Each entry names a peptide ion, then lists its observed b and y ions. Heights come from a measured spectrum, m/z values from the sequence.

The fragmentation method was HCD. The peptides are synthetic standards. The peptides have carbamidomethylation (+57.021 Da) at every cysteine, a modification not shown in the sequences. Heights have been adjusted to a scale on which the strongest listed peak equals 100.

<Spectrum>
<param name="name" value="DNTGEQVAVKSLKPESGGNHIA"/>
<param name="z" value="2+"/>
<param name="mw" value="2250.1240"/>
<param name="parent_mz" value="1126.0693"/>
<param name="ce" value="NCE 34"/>
<mz>203.14 230.08 331.12 340.20 388.15 517.19 568.28 645.25 655.32 744.32 815.35 881.41 914.42 1009.51 1011.53 1129.55</mz>
<intensity>5.0 49.0 35.0 35.0 15.0 40.0 9.0 31.0 25.0 18.0 18.0 100.0 10.0 26.0 9.0 9.0</intensity>
<ann>"y2" "b2" "b3" "y3" "b4" "b5" "y6" "b6" "y7" "b7" "b8" "y9" "b9" "y10" "y20^2" "b11"</ann>
</Spectrum>

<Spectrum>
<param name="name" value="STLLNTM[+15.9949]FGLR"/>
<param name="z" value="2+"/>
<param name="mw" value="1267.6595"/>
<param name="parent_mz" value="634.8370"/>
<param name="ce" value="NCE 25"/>
<mz>175.12 189.09 288.20 302.17 345.22 415.26 427.71 484.26 492.29 529.30 540.80 591.32 630.35 639.33 740.38 854.42 967.50 1080.59</mz>
<intensity>7.0 16.0 3.0 39.0 10.0 17.0 4.0 13.0 15.0 3.0 32.0 2.0 2.0 14.0 33.0 100.0 58.0 15.0</intensity>
<ann>"y1" "b2" "y2" "b3" "y3" "b4" "y7^2" "y8^2" "y4" "b5" "y9^2" "y10^2" "b6" "y5" "y6" "y7" "y8" "y9"</ann>
</Spectrum>

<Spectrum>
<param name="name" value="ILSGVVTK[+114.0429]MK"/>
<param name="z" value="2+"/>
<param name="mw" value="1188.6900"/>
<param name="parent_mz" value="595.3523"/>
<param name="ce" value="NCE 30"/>
<mz>147.11 227.18 278.15 314.21 371.23 470.30 482.27 520.29 538.81 621.34 720.41 819.48 876.50 963.53 1076.61</mz>
<intensity>3.0 29.0 3.0 4.0 2.0 3.0 5.0 8.0 4.0 21.0 36.0 6.0 18.0 100.0 10.0</intensity>
<ann>"y1" "b2" "y2" "b3" "b4" "b5" "y8^2" "y3" "y9^2" "y4" "y5" "y6" "y7" "y8" "y9"</ann>
</Spectrum>

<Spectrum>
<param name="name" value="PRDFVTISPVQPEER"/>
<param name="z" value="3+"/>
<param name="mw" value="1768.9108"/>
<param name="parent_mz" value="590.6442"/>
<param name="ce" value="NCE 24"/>
<mz>175.12 265.63 304.16 308.17 329.66 358.69 415.23 427.72 433.20 458.75 471.24 507.27 516.26 527.78 530.26 556.81 615.32 620.84 658.32 716.37 757.38 829.46 854.44 916.49 941.47 1054.55 1112.61 1240.67</mz>
<intensity>2.0 9.0 5.0 1.0 2.0 10.0 9.0 100.0 1.0 32.0 54.0 12.0 2.0 2.0 66.0 6.0 15.0 7.0 41.0 35.0 15.0 39.0 88.0 44.0 33.0 3.0 6.0 3.0</intensity>
<ann>"y1" "y4^2" "y2" "b5^2" "y5^2" "b6^2" "b7^2" "y7^2" "y3" "b8^2" "y8^2" "b9^2" "b4" "y9^2" "y4" "b10^2" "b5" "b11^2" "y5" "b6" "y6" "b7" "y7" "b8" "y8" "y9" "b10" "b11"</ann>
</Spectrum>